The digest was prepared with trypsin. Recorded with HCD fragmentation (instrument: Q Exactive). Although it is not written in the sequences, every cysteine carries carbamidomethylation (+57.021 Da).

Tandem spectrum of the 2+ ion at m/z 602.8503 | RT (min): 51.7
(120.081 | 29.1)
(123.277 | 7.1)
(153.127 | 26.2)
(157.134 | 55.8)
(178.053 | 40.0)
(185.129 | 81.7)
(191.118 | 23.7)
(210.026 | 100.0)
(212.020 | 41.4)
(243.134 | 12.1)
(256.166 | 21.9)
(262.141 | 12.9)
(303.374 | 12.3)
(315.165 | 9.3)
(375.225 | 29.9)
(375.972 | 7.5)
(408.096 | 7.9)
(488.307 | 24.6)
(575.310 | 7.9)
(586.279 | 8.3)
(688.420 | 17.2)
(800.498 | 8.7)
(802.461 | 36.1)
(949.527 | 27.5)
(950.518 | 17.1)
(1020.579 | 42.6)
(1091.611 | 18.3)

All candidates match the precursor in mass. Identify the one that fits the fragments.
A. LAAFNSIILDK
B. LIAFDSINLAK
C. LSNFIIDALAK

A - LAAFNSIILDK. Matched b and y ions stand at 10 for A, 1 for B and 3 for C.

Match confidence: 99%
Assigned peaks:
b2	185.129
a2	157.134
y9	1020.579
y7	802.461
y3	375.225
imm(F)	120.081
y8	949.527
y4	488.307
b3	256.166
y10	1091.611
y6	688.420
y2	262.141
int NSI	315.165